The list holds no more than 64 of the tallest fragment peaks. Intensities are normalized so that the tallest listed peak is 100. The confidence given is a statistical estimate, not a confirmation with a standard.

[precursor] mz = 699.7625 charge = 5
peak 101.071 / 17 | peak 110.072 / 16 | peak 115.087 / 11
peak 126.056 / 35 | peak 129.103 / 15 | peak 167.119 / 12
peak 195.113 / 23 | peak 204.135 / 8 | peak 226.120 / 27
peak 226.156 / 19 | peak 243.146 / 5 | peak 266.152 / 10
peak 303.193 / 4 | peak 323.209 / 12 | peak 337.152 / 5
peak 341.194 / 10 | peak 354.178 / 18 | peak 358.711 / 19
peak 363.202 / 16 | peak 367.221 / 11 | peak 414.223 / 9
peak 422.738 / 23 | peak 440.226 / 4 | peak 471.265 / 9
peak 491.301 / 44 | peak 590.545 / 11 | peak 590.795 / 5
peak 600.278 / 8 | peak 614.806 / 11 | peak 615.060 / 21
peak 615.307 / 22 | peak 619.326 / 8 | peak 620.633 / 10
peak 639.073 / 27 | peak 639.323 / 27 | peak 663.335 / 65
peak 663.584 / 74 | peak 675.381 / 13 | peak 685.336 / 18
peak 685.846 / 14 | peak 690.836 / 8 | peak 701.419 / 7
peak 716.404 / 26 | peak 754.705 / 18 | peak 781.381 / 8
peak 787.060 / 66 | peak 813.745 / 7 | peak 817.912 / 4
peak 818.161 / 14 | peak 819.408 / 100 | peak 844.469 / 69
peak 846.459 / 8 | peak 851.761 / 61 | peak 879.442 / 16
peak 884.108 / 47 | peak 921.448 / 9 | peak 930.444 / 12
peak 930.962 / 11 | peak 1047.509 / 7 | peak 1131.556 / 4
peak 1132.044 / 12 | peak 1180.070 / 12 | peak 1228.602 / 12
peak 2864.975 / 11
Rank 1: KPPPAPQQPPPPPAPHPQQHPQQHPQNQAHGK isolated at M+1
Match probability: 0.90
Not ruled out: none found
Backbone bonds with an ion: 16 of 31; From protein: Cytoskeleton-associated protein 4 (CKAP4, Q07065); Position in protein: 35-66; Precursor neutral mass: 3493.776 Da (M+1 peak)
Fragment annotation: y22+++ 819.408, b8 844.469, y21+++ 787.060, y23+++ 851.761, y24+++ 884.108, b5 491.301, internal PQ 226.120, b7 716.404, internal PP 195.113, b8++ 422.738, b2 226.156, b7++ 358.711, internal PQQ 354.178, y12++ 685.336, y20+++ 754.705, imm(Q) 101.071, internal PPPA 363.202, y8 879.442, imm(H) 110.072, y1-H2O 129.103, y16++ 930.444, internal PP-CO 167.119, y22++ 1228.602, y21++ 1180.070, b3 323.209, y16+++ 620.633, internal PPA 266.152, y3 341.194, b9++ 471.265, b8-NH3++ 414.223, y2 204.135, y18++ 1047.509, y14++ 817.912, y20++ 1131.556, y8++ 440.226

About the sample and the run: Species: Homo sapiens. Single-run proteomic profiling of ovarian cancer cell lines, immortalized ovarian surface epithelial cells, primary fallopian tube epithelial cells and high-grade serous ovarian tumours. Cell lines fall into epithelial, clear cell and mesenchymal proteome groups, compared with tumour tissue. Conditions of this sample: material: cell line; strain: IGROV1. Digestion was done with trypsin. Peptides were fragmented with HCD.